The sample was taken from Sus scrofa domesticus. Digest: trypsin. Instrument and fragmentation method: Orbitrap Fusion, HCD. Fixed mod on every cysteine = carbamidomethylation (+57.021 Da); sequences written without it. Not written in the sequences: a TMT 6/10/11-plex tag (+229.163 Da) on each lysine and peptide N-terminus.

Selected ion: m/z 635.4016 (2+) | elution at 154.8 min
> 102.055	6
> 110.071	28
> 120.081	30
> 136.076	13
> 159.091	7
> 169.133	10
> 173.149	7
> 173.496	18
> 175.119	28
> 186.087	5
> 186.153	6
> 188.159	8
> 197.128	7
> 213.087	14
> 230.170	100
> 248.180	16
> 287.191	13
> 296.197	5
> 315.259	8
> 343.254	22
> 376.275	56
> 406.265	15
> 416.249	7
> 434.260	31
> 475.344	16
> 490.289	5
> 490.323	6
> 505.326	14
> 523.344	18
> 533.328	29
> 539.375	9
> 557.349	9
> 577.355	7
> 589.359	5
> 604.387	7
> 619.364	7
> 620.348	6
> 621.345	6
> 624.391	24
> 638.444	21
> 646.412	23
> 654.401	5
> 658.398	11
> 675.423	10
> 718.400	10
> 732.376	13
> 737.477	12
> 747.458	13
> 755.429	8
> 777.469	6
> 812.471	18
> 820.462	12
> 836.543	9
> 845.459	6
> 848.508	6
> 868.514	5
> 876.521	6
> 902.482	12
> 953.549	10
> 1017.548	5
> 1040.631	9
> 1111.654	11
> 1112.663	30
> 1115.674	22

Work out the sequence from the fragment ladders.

The precursor at m/z 635.4016, charge 2+, has a neutral mass of 1268.789 Da.

With water plus a proton (19.018) as the starting point, the y ladder from the C-terminus reads:
y1 376.275: +357.257 = K(+229.16)
y2 523.344: +147.069 = F
y3 624.391: +101.047 = T
y4 737.477: +113.086 = L/I
y5 836.543: +99.066 = V
The gap from the last y ion to the whole peptide (MH+) is 433.25, which corresponds to perhaps F + G, after taking off the terminal +229.16 (order unknown)

b ions, from the N-terminus, starting at a proton (1.007):
b1 287.191: +286.184 = G with the terminal +229.16
b2 434.260: +147.069 = F
b3 533.328: +99.068 = V
b4 646.412: +113.084 = L/I
b5 747.458: +101.046 = T
Gap between the last b ion and the whole peptide (MH+, less water): 504.33 = perhaps F + K(+229.16) (order unknown)

The assignment is GFVLTFK, and calculation gives its mass as 1268.790 Da. Telling L from I takes more than these masses.

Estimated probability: 99%
Identified fragments:
m/z 230.17: intact tag
m/z 376.28: y1
m/z 434.26: b2
m/z 120.08: imm F
m/z 533.33: b3
m/z 624.39: y3
m/z 646.41: b4
m/z 523.34: y2
m/z 406.27: a2
m/z 287.19: b1
m/z 747.46: b5
m/z 737.48: y4
m/z 836.54: y5
m/z 416.25: b2-H2O
m/z 876.52: b6-H2O